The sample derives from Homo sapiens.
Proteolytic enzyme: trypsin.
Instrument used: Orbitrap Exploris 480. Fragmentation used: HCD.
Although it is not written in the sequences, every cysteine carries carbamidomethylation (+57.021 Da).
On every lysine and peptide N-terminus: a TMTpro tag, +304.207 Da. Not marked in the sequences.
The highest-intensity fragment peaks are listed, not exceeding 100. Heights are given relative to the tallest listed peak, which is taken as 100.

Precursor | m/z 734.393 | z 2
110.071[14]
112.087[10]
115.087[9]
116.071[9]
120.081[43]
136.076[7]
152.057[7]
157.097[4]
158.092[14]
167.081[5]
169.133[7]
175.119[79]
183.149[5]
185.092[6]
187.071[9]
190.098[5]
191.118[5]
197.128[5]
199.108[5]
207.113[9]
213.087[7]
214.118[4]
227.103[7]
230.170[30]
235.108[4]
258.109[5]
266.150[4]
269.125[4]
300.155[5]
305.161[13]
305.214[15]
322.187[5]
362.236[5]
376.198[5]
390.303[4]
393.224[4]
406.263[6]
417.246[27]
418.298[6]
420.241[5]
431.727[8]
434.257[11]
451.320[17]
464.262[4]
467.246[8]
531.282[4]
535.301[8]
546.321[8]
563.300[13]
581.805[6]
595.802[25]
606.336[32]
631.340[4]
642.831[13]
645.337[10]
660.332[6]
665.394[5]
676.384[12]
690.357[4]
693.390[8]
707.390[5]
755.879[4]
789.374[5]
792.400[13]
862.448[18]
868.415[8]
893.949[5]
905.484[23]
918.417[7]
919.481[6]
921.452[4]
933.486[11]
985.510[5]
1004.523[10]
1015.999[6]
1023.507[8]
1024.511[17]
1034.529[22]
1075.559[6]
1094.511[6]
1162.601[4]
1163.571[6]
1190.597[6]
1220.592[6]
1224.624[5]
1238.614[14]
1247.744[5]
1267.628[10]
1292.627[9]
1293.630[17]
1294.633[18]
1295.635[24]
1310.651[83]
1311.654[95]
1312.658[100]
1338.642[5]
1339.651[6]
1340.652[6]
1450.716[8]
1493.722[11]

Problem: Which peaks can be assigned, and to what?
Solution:
112.087  imm. R-NH3
120.081  imm. F
158.092  y1-NH3
175.119  y1
214.118  internal AAA
258.109  internal GEA
300.155  internal ELG
305.161  y2-NH3
305.214  whole tag
322.187  y2
376.198  y3-NH3
393.224  y3
406.263  a1
434.257  b1
464.262  y4
535.301  y5
563.300  b2
606.336  y6
676.384  b3
792.400  y8
862.448  b5
905.484  y9
933.486  b6
1004.523  b7
1034.529  y10
1075.559  b8

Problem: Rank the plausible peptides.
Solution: EELGEAAAAFR, 0.99
Probable co-eluting peptide: GPSFPEPLREEQDLER, 3+, precursor 735.05. Ions: y3 417.246, b3 546.321, y5 660.332, b4 693.390, y6 789.374, y7 918.417, b6 919.481